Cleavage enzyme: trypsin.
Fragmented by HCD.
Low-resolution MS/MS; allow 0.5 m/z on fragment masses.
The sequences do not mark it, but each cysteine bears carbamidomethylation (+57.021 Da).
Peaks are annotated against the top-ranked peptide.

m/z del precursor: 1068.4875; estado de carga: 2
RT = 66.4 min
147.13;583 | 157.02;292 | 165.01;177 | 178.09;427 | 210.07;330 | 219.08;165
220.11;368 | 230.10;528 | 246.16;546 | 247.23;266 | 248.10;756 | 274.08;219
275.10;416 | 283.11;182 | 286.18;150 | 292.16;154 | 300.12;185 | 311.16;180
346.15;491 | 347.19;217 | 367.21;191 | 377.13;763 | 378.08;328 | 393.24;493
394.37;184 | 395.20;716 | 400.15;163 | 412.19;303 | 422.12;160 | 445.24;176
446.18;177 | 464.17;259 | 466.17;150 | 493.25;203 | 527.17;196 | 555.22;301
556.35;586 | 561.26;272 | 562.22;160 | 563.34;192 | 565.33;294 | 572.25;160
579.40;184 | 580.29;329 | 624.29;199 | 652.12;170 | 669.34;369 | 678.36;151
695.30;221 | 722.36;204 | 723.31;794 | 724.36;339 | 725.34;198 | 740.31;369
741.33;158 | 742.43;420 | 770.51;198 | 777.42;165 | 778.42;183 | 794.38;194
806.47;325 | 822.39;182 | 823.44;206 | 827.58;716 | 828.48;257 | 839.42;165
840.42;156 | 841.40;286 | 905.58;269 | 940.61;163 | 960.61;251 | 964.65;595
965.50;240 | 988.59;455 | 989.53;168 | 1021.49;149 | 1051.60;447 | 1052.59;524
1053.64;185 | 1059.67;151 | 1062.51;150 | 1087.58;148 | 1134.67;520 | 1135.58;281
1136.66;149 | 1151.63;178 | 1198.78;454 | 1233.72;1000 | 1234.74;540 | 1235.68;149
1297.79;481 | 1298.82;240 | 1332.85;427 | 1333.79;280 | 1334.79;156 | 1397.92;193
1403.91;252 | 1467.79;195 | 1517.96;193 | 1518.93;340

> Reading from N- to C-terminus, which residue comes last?
K = lysine.

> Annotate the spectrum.
y1 +K 147.13
y2 +V 246.16
y3 +F 393.24
y4 +Y 556.35
y6 +TL 770.51
y7 +G 827.58
y8 +H 964.65
y9 +S 1051.60
y10 +M(ox) 1198.78
y11 +V 1297.79
y13 +AV 1467.79
y17^2+ 988.59
b2 +CS 248.10
b3 +F 395.20
b4 +C 555.22
b6 +NA 740.31
b7 +V 839.42
b2-H2O 230.10
b3-H2O 377.13
b6-H2O 722.36
b6-NH3 723.31
b7-NH3 822.39
a2 220.11
a3 367.21
a4 527.17
b5 or y5 669.34
prec-H2O^2+ 1059.67
y3 isotope 394.37
b6-NH3 isotope 724.36
b6 isotope 741.33
y7 isotope 828.48
y8 isotope 965.50
y11 isotope 1298.82

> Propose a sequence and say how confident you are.
* CSFCNAVVM(ox)SHGTLYFVK	high

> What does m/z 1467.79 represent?
The m/z 1467.79 peak is y13, meaning the last 13 residues (AVVMSHGTLYFVK), charge 1+.

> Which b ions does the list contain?
b2, b3, b4, b6 and b7.

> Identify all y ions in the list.
y1, y2, y3, y4, y6, y7, y8, y9, y10, y11, y13 and y17.

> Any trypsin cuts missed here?
None.